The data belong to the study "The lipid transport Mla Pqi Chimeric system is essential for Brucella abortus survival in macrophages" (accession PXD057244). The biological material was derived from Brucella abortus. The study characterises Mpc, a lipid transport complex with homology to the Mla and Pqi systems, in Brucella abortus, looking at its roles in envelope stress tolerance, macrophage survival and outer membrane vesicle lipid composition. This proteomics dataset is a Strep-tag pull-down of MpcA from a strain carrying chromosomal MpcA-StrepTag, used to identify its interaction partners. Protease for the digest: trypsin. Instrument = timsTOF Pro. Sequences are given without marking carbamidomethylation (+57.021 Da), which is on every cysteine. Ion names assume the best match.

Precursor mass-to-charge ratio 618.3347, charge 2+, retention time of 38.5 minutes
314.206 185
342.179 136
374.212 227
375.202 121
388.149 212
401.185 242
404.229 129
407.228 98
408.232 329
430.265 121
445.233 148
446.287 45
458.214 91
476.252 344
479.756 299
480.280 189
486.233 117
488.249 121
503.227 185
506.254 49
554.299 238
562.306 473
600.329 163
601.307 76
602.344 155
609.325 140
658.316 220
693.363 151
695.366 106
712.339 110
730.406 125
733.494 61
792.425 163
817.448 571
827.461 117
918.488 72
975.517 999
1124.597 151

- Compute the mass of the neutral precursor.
  Applying (m/z − 1.00728) × 2 yields 1234.655 Da.

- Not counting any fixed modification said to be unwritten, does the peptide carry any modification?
  No, there is none to report.

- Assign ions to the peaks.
  975.517 is y9+; 817.448 is y7+; 314.206 is internal SLI; 609.325 is precursor-H2O++; 730.406 is y6+; 375.202 is y3+; 488.249 is y9++; 486.233 is y4-H2O+; 918.488 is y8+; 506.254 is b5+

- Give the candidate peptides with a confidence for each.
  IFGTSLIEEAR
Reliability: confident
Other candidates: none

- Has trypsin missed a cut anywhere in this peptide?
  No, none.

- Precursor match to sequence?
  m/z (calc) = 618.3352; error = -0.7 ppm.

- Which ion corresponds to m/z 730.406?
  m/z 730.406 is y6+: the last 6 residues (LIEEAR), charge 1+.

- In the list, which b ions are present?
  b5.